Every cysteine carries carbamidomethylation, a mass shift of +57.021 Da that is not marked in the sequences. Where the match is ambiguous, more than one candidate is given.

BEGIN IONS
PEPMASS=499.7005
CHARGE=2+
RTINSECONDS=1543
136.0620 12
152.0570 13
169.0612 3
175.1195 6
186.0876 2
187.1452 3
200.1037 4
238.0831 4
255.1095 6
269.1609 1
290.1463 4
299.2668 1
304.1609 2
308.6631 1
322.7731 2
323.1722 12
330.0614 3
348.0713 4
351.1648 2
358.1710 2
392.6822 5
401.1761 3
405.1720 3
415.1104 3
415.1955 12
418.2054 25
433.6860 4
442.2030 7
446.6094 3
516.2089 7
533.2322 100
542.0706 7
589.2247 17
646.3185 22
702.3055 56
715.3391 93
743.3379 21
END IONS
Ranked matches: {"ANS(+79.97)LDNER": "99%"}
Modified residues: phosphorylation on S3 | Chemical formula: C35H60N13O19P | Monoisotopic mass: 997.3866 Da | Mass error: -0.2 ppm | Explained intensity: 59% | Taxon: Mus musculus | Neutral mass: 997.386 Da | Stretches of unproven order: A1-N2
Fragment matches:
533.2322: y4
715.3391: y6-H3PO4
418.2054: y3
646.3185: y5
415.1955: y7-H3PO4++
516.2089: y4-NH3
255.1095: b3-H3PO4
175.1195: y1
169.0612: b2-NH3
401.1761: y3-NH3
358.1710: y6-H3PO4++
186.0876: b2
304.1609: y2

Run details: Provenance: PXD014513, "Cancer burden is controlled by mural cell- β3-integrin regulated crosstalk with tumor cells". Sample origin: Mus musculus. The study asks how beta3-integrin on mural cells (pericytes) controls paracrine crosstalk with tumor cells. Phosphoproteomes were compared between wild-type and beta3-integrin-null pericytes, and between B16F0 melanoma cells treated for 24 hours with conditioned medium from wild-type or beta3-integrin-null pericytes. Sample conditions: extract: TiO2 phosphopeptide enrichment. The peptides come from proteins digested with trypsin. The mass spectrometer used for acquisition was Q Exactive Plus.